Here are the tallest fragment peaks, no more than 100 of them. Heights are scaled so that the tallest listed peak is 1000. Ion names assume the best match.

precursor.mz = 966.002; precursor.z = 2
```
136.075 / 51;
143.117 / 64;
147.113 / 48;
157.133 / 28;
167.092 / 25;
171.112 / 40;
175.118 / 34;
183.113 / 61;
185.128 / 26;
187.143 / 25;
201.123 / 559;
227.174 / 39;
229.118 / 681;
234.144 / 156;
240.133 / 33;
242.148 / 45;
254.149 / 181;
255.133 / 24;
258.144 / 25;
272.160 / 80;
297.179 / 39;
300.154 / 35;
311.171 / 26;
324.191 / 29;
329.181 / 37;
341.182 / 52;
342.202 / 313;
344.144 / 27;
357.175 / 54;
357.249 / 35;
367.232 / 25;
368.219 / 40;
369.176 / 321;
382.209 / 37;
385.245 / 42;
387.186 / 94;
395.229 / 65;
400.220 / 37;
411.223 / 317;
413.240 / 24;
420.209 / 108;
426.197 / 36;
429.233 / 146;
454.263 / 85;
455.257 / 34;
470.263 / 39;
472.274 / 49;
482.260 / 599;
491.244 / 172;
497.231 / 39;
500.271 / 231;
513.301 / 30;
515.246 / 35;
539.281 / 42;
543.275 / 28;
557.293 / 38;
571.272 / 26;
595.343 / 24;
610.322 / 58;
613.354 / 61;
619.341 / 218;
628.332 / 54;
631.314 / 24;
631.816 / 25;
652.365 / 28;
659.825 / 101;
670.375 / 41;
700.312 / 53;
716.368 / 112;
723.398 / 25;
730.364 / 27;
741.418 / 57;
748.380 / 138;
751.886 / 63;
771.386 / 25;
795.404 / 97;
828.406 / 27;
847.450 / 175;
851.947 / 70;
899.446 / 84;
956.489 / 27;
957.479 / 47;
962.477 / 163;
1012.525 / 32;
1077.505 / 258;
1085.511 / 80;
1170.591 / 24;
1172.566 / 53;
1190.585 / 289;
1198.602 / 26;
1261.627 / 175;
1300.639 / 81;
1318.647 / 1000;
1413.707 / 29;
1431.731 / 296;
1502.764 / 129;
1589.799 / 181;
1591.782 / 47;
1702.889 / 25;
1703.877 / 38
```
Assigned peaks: y1 +K at 147.113 | y2 +S at 234.144 | y4 +GE at 420.209 | y5 +A at 491.244 | y6 +K at 619.341 | y7 +E at 748.380 | y8 +V at 847.450 | y9 +D at 962.477 | y10 +D at 1077.505 | y11 +L at 1190.585 | y12 +A at 1261.627 | y12(2+) at 631.314 | y13 +G at 1318.647 | y13(2+) at 659.825 | y14 +I at 1431.731 | y14(2+) at 716.368 | y15 +A at 1502.764 | y15(2+) at 751.886 | y16 +S at 1589.799 | y16(2+) at 795.404 | y17 +L at 1702.889 | y17(2+) at 851.947 | b2 +DI at 229.118 | b3 +L at 342.202 | b4 +S at 429.233 | b5 +A at 500.271 | b6 +I at 613.354 | b7 +G at 670.375 | b8 +A at 741.418 | y13-H2O at 1300.639 | y14-H2O at 1413.707 | b3-H2O at 324.191 | b4-H2O at 411.223 | b5-H2O at 482.260 | b6-H2O at 595.343 | b7-H2O at 652.365 | b8-H2O at 723.398 | a2 at 201.123 | a5 at 472.274 | prec-NH3(2+) at 957.479 | int IG-CO at 143.117 | int AI-CO at 157.133 | int IG at 171.112 | int AI at 185.128 | int IL at 227.174 | int EK-H2O at 240.133 | int AIG at 242.148 | int LSA-H2O at 254.149 | int EK at 258.144 | int LSA at 272.160 | int ALD at 300.154 | int EKA-H2O at 311.171 | int EKA at 329.181 | int LDD at 344.144 | int GALD at 357.175 | int ILSA at 385.245 | y12(2+) isotope at 631.816
Peptide: DILSAIGALDDVEKAGESK
Estimated confidence: 99%
Elemental formula: C82H139N21O32; Bond coverage: 16 of 18; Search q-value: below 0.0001; Stretches of unproven order: D1-I2, G16-E17

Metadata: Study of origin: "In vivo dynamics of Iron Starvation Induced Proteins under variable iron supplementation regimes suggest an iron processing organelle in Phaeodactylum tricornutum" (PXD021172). Sample species: Phaeodactylum tricornutum. The sample: material: cells. Digestion: trypsin. Analysis was carried out on Q Exactive Plus.